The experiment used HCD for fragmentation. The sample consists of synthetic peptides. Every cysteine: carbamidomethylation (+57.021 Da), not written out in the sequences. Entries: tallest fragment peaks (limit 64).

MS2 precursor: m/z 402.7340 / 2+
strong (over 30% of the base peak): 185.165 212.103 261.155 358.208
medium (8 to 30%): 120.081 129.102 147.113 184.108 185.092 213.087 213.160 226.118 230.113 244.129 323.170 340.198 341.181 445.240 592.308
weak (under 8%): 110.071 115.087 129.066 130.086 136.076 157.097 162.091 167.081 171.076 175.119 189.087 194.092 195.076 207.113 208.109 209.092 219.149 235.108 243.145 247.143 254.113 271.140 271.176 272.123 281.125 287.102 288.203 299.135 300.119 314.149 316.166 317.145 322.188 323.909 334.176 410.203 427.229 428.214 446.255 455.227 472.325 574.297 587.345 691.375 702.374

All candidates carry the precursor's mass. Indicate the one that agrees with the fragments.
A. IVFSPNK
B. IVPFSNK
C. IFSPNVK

(A)

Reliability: high, 99%
Interpreted peaks: F immonium = 120.081; y1-H2O+ = 129.102; y1-NH3+ = 130.086; y1+ = 147.113; internal SP-CO = 157.097; internal SP-H2O = 167.081; internal PN-CO = 184.108; internal SP = 185.092; a2+ = 185.165; internal FS-CO = 207.113; internal PN = 212.103; b2+ = 213.160; internal VF-CO = 219.149; internal FS = 235.108; y2-H2O+ = 243.145; y2-NH3+ = 244.129; internal VF = 247.143; y2+ = 261.155; internal SPN-H2O = 281.125; internal SPN = 299.135; internal VFS-H2O = 316.166; internal VFS = 334.176; y3-H2O+ = 340.198; y3-NH3+ = 341.181; y3+ = 358.208; y4-H2O+ = 427.229; y4-NH3+ = 428.214; y4+ = 445.240; y5-H2O+ = 574.297; y5+ = 592.308; y6+ = 691.375